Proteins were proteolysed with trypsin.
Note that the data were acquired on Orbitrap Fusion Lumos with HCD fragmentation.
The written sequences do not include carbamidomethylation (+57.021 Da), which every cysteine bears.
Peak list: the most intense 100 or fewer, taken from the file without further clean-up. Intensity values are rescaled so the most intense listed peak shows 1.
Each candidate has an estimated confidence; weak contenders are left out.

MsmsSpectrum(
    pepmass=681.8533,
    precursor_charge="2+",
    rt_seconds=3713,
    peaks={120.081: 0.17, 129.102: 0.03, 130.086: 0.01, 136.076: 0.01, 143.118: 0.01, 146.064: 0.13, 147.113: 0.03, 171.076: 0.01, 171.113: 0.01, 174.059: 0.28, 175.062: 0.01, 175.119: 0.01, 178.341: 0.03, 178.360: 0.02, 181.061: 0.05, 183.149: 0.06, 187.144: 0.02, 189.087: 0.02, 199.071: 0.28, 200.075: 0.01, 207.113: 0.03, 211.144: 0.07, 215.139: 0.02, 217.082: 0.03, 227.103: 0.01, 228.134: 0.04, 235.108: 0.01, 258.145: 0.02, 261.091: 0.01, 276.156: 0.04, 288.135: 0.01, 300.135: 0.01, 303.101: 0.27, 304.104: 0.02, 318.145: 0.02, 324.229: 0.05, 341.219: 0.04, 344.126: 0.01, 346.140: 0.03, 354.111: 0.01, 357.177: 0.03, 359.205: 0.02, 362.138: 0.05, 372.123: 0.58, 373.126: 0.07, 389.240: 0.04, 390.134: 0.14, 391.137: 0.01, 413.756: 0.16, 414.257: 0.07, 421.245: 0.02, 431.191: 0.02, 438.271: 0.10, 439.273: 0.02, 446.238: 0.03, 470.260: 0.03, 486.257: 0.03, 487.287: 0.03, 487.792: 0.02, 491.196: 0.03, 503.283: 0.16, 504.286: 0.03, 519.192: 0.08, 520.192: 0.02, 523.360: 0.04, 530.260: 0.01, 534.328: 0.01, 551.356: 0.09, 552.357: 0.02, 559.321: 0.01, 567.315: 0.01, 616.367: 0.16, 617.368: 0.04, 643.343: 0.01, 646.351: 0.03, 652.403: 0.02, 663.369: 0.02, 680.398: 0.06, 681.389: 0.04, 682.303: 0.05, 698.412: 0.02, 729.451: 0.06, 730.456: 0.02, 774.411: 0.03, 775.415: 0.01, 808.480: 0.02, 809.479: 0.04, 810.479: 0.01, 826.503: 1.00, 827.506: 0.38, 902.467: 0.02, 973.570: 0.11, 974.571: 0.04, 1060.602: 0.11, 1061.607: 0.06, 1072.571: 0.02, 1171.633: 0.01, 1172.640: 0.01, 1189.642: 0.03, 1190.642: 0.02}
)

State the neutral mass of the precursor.
It comes to 1361.692 Da, via (m/z − 1.00728) × 2.

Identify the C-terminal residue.
K (lysine).

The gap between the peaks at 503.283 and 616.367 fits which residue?
The distance between the peaks is 113.084, which fits the residue mass of leucine or isoleucine (L/I), 113.084.

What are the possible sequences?
[Acetyl]-MESFPIINLEK
Reliability: 99%

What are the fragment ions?
120.081: imm F
129.102: y(1)-18
130.086: y(1)-17
146.064: a(1)
147.113: y(1)
174.059: b(1)
175.062: b(1)+i
183.149: internal PI-28
189.087: internal ES-28
199.071: internal ES-18
200.075: internal ES-18+i
207.113: internal SF-28
211.144: internal PI
217.082: internal ES
228.134: internal IN
235.108: internal SF
258.145: y(2)-18
276.156: y(2)
303.101: b(2)
304.104: b(2)+i
324.229: internal PII
341.219: internal IIN
357.177: internal NLE
362.138: a(3)
372.123: b(3)-18
373.126: b(3)-18+i
389.240: y(3)
390.134: b(3)
391.137: b(3)+i
413.756: y(7)^2
414.257: y(7)^2+i
438.271: internal PIIN
439.273: internal PIIN+i
470.260: internal INLE
486.257: y(4)-17
487.287: y(8)^2
487.792: y(8)^2+i
503.283: y(4)
504.286: y(4)+i
519.192: b(4)-18
520.192: b(4)-18+i
551.356: internal PIINL
552.357: internal PIINL+i
616.367: y(5)
617.368: y(5)+i
680.398: internal PIINLE
729.451: y(6)
730.456: y(6)+i
809.479: y(7)-17
810.479: y(7)-17+i
826.503: y(7)
827.506: y(7)+i
973.570: y(8)
974.571: y(8)+i
1060.602: y(9)
1061.607: y(9)+i
1171.633: y(10)-18
1172.640: y(10)-18+i
1189.642: y(10)
1190.642: y(10)+i
Another precursor seems to contribute: ITPDFAVLLGLQQSLSPSR [z=3] - y(1) 175.119, b(2) 215.139, y(3) 359.205, y(4) 446.238, y(5) 559.321, y(6) 646.351, y(7) 774.411, y(8) 902.467, y(10) 1072.571